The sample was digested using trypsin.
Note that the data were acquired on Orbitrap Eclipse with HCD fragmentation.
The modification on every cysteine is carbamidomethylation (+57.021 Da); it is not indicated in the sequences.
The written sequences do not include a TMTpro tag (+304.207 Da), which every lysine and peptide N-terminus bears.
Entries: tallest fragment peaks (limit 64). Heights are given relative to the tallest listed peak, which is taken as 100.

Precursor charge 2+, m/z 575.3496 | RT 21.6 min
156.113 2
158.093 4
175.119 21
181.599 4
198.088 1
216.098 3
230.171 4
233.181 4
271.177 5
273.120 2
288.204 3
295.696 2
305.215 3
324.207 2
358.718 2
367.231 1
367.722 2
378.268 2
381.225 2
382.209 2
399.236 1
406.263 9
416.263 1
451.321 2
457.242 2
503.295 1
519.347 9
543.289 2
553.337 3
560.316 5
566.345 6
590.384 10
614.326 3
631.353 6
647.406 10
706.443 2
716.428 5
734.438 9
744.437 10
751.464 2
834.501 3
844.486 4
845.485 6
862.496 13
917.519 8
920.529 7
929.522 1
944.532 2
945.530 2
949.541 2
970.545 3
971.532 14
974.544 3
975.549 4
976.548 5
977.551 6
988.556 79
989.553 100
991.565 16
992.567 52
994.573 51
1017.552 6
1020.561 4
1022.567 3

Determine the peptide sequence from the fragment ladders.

The precursor appears at m/z 575.3496 with charge 2+; its neutral mass is 1148.685 Da.

For the y series, read from the C-terminus and start from water plus a proton (19.018):
y1 175.119: +156.101 = R
y2 288.204: +113.085 = L/I
y3 416.263: +128.059 = Q
y4 503.295: +87.032 = S
y5 560.316: +57.021 = G
y6 631.353: +71.037 = A
y7 744.437: +113.084 = L/I
Between the last y ion and the whole peptide (MH+): 405.25 = T with the terminal +304.21

In the b series, reading runs from the N-terminus and begins at a proton (1.007):
b1 406.263: +405.256 = T with the terminal +304.21
b2 519.347: +113.084 = L/I
b3 590.384: +71.037 = A
b4 647.406: +57.022 = G
b5 734.438: +87.032 = S
b6 862.496: +128.058 = Q
Beyond the last b ion, up to the whole peptide (MH+, less water): 269.19 = a gap (could be L/I + R, in either order)

The match is the peptide TLAGSQIR. Its calculated mass is 1148.684 Da. Caveat: nothing in these steps tells L from I.

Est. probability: 99%
Ion assignments:
mz,ion
158.09,y1-NH3
175.12,y1
198.09,internal AGS-H2O
216.10,internal AGS
271.18,y2-NH3
273.12,internal GSQ
288.20,y2
305.22,cleaved tag
378.27,a1
399.24,y3-NH3
406.26,b1
416.26,y3
503.30,y4
519.35,b2
543.29,y5-NH3
560.32,y5
566.35,p-H2O 2+
590.38,b3
614.33,y6-NH3
631.35,y6
647.41,b4
706.44,a5
716.43,b5-H2O
734.44,b5
744.44,y7
834.50,a6
844.49,b6-H2O
862.50,b6